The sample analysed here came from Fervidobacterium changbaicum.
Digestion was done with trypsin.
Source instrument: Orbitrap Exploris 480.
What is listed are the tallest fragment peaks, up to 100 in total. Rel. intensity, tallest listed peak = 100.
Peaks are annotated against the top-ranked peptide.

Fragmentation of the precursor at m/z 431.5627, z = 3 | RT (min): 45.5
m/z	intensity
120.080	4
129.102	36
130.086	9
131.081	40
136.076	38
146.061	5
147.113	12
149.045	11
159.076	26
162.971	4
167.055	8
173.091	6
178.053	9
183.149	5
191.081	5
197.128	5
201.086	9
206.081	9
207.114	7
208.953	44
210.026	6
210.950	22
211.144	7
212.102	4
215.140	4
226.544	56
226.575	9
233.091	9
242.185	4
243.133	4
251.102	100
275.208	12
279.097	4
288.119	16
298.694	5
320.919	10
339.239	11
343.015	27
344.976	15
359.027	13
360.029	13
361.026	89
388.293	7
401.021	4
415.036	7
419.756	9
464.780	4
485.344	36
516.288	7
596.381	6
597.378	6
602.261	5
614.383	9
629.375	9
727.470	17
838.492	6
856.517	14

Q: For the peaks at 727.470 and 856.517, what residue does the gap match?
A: Delta = 129.047; match: glutamate (E) (residue mass 129.043).

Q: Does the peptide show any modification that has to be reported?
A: None.

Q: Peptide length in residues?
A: Residues: 11.

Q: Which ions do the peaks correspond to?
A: 129.102: y1-H2O; 130.086: y1-NH3; 136.076: imm(Y); 147.113: y1; 251.102: a2; 275.208: y2; 279.097: b2; 288.119: int(SAE); 298.694: y5-H2O++; 339.239: int(PLK); 388.293: y3; 419.756: y7-H2O++; 485.344: y4; 596.381: y5-H2O; 614.383: y5; 727.470: y6; 838.492: y7-H2O; 856.517: y7

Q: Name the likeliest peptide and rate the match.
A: DYSAELEPLKK [secure]

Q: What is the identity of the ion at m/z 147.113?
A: Ion: y1. m/z: 147.113. Corresponds to the last residue (K), charge 1+.

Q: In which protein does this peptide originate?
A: Carboxypeptidase regulatory-like domain-containing protein (CBS1_04235, A0ABX5QRC4), residues 600 to 610.